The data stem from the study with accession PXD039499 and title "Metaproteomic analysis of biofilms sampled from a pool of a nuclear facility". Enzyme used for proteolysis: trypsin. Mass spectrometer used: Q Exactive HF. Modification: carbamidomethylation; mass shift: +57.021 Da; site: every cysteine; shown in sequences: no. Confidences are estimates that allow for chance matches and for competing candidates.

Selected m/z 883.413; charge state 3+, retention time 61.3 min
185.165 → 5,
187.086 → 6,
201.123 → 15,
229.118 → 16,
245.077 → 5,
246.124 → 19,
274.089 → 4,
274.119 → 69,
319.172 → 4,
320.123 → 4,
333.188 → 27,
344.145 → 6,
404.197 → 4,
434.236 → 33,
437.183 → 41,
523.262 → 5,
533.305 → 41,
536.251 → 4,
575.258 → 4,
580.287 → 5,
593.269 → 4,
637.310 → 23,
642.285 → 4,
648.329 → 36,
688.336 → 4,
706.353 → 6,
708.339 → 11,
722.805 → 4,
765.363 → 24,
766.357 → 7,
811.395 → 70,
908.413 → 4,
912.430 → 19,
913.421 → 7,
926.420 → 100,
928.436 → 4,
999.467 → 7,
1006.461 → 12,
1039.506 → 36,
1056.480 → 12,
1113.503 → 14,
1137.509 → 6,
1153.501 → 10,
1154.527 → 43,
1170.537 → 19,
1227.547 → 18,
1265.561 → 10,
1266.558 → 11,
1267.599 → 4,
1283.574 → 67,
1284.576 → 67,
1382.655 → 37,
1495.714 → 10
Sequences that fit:
* SWYVGIEGGGM[Oxidation]IVEDIDYDVTGTR	0.99
Chemical formula: C116H174N28O41S | Theoretical neutral mass: 2647.2112 Da | Share of listed intensity explained: 80% | Backbone bonds with an ion: 17 of 23 | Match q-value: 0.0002 | Observed mass: 2647.217 Da
Identified fragments: 333.188: y(3), 434.236: y(4), 533.305: y(5), 648.329: y(6), 811.395: y(7), 926.420: y(8), 1039.506: y(9), 1154.527: y(10), 1283.574: y(11), 642.285: y(11)^2+, 1382.655: y(12), 1495.714: y(13), 274.119: b(2), 437.183: b(3), 536.251: b(4), 593.269: b(5), 706.353: b(6), 1006.461: b(10), 1153.501: b(11), 908.413: y(8)-H2O, 1137.509: y(10)-NH3, 1265.561: y(11)-H2O, 575.258: b(5)-H2O, 688.336: b(6)-H2O, 246.124: a(2), 201.123: internal VT, 229.118: internal VE, 245.077: internal ED, 344.145: internal VED, 1266.558: y(11)-H2O isotope, 1284.576: y(11) isotope